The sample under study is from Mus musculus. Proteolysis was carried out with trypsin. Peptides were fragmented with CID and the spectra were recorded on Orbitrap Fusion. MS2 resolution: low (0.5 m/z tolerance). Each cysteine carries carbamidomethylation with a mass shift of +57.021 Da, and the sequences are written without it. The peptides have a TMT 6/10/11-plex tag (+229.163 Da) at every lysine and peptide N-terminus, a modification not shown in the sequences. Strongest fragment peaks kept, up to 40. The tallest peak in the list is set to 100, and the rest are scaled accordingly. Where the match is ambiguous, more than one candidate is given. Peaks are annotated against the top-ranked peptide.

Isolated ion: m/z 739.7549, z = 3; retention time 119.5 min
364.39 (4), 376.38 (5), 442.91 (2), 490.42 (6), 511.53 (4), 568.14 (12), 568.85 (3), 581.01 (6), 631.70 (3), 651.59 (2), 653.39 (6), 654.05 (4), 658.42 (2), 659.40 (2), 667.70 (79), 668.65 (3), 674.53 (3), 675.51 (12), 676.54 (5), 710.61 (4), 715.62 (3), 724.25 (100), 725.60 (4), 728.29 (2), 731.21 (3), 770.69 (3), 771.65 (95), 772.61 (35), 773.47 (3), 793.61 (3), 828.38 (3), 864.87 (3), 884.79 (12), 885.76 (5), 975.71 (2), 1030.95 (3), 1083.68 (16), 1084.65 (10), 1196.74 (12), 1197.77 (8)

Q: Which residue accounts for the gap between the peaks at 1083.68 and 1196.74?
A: Difference 113.06, in line with leucine or isoleucine (L/I) (residue mass 113.08).

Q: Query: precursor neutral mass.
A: Applying (m/z − 1.00728) × 3 yields 2216.243 Da.

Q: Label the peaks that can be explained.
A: 376.38 y1 | 490.42 y2 | 674.53 y4 | 771.65 y5 | 884.79 y6 | 442.91 y6^2 | 511.53 y7^2 | 568.14 y8^2 | 675.51 b4 | 1083.68 b8 | 1196.74 b9 | 667.70 b10^2 | 724.25 b11^2 | 676.54 b4 isotope | 772.61 y5 isotope | 885.76 y6 isotope | 1084.65 b8 isotope | 1197.77 b9 isotope

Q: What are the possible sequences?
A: CGVEPPVDIHLPALNK
Estimated probability: 99%

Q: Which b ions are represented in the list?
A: b4, b8, b9, b10 and b11.

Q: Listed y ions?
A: y1, y2, y4, y5, y6, y7 and y8.

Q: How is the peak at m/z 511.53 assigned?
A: m/z 511.53, ion y7^2, the last 7 residues (HLPALNK), charge 2+.